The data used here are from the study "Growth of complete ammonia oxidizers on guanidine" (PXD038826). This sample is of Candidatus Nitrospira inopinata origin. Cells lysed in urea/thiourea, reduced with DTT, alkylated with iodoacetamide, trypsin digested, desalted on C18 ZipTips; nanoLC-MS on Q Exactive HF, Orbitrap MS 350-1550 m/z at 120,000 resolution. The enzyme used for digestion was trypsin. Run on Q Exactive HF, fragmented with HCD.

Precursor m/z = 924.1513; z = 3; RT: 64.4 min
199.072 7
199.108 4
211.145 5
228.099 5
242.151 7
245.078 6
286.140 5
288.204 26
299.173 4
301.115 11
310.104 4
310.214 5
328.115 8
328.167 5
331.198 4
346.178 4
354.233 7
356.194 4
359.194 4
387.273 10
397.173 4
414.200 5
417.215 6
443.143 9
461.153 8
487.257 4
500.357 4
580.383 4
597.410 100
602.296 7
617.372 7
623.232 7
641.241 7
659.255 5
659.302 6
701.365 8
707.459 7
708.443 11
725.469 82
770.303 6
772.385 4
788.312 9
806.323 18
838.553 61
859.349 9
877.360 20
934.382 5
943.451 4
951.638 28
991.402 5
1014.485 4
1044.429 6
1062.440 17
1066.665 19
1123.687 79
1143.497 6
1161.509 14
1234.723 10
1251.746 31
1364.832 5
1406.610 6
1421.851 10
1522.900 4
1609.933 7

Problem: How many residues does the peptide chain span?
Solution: 27 amino acid residues.

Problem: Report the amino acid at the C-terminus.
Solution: R, that is, arginine.

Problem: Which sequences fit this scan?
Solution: ESEDPTFAGGAVSTGLQGDLIQPLVIR
ID confidence: 99%

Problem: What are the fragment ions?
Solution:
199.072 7 b2-H2O
199.108 4 PT internal
211.145 5 PL internal
228.099 5 unassigned
242.151 7 LQ internal
245.078 6 ED internal
286.140 5 GDL internal
288.204 26 y2
299.173 4 GLQ internal
301.115 11 QGD internal
310.104 4 unassigned
310.214 5 PLV internal
328.115 8 b3-H2O
328.167 5 PTF-H2O internal
331.198 4 unassigned
346.178 4 PTF internal
354.233 7 unassigned
356.194 4 GLQG internal
359.194 4 AVST internal
387.273 10 y3
397.173 4 unassigned
414.200 5 LQGD internal
417.215 6 PTFA internal
443.143 9 b4-H2O
461.153 8 b4
487.257 4 unassigned
500.357 4 y4
580.383 4 y5-NH3
597.410 100 y5
602.296 7 unassigned
617.372 7 y11-H2O++
623.232 7 unassigned
641.241 7 b6-H2O
659.255 5 b6
659.302 6 unassigned
701.365 8 unassigned
707.459 7 unassigned
708.443 11 y6-NH3
725.469 82 y6
770.303 6 unassigned
772.385 4 unassigned
788.312 9 b7-H2O
806.323 18 b7
838.553 61 y7
859.349 9 b8-H2O
877.360 20 b8
934.382 5 b9
943.451 4 unassigned
951.638 28 y8
991.402 5 b10
1014.485 4 unassigned
1044.429 6 b11-H2O
1062.440 17 b11
1066.665 19 y9
1123.687 79 y10
1143.497 6 b12-H2O
1161.509 14 b12
1234.723 10 y11-NH3
1251.746 31 y11
1364.832 5 y12
1406.610 6 b15
1421.851 10 y13
1522.900 4 y14
1609.933 7 y15

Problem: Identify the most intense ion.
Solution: Peak at m/z 597.410, assigned y5: the last 5 residues (PLVIR), charge 1+.